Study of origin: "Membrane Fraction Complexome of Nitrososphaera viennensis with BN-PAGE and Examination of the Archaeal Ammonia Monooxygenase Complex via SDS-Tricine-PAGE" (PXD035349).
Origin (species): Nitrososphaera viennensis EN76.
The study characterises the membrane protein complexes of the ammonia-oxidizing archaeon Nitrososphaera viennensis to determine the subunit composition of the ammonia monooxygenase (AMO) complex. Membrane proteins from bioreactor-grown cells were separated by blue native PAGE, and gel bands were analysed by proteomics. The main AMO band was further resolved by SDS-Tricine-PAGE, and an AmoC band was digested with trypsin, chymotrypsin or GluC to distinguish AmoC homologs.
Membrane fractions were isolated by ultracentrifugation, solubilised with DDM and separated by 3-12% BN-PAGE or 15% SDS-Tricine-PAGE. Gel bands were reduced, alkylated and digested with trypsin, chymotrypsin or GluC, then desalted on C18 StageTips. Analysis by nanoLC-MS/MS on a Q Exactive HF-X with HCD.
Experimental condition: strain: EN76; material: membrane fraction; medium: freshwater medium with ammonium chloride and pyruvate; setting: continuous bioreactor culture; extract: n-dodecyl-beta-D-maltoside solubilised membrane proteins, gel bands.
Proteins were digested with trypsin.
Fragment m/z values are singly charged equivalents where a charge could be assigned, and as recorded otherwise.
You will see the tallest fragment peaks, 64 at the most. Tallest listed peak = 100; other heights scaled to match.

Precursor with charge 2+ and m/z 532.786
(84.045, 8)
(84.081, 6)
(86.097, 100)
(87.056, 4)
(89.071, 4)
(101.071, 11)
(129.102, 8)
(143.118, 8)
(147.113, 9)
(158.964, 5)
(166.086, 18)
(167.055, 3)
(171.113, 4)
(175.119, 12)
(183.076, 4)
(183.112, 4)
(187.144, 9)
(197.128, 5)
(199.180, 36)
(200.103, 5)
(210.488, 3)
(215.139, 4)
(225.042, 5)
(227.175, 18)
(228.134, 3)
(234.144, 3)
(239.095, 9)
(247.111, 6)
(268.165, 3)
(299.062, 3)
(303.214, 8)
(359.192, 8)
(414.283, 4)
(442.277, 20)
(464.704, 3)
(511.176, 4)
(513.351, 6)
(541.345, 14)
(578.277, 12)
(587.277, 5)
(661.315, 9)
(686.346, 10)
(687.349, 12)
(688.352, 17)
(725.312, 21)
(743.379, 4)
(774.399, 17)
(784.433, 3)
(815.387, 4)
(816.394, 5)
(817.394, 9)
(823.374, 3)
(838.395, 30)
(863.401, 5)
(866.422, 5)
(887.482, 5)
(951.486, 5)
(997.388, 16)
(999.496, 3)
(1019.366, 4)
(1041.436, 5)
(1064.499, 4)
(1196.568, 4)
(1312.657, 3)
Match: ILIM[Oxidation]SNTEK
How sure: high, 99%
Molecular formula: C45H81N11O16S | Calculated monoisotopic mass: 1063.5583 Da | Explained intensity: 49% | Cleavages seen: 5 of 8 | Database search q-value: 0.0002 | Species: Nitrososphaera viennensis | Neutral mass: 1063.557 Da | Residues the ladder does not order: S5-E8
Fragment ions:
84.05: imm(E-H2O)
84.08: imm(K-NH3)
86.10: imm(L/I)
87.06: imm(N)
129.10: y1-H2O
147.11: y1
199.18: a2
227.18: b2
359.19: y3-H2O
578.28: y5
661.32: y6-CH4SO
725.31: y6
774.40: y7-CH4SO
838.40: y7
887.48: y8-CH4SO
951.49: y8